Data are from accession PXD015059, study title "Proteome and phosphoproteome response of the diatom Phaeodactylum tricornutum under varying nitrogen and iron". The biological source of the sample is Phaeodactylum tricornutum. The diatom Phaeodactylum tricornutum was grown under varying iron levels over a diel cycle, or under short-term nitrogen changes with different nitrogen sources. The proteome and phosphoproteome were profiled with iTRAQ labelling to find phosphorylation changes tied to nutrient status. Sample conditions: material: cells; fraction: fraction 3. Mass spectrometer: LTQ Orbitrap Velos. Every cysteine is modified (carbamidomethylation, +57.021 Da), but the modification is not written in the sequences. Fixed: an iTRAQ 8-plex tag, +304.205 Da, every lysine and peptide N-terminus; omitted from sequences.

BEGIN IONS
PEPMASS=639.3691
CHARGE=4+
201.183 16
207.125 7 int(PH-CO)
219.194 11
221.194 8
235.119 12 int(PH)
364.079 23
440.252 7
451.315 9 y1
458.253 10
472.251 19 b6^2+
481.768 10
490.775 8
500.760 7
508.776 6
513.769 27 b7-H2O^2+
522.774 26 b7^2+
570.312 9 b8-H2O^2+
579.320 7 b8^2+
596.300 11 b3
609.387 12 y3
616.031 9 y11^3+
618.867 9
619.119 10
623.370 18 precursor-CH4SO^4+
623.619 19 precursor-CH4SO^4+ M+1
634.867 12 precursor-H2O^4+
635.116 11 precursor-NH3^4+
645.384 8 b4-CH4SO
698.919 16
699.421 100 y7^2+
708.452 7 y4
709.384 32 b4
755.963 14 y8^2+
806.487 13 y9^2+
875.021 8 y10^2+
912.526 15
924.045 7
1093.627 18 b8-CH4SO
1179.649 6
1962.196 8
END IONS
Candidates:
1. M(+15.99)SGLPHTIPCKVTGK 99%
Molecular formula: C91[13C]21H192N29[15N]3O30S2
Calculated mass: 2553.4539 Da
Precursor mass error: -2.6 ppm
Share of listed intensity explained: 70%
Bonds covered: 9 of 14
Neutral mass: 2553.447 Da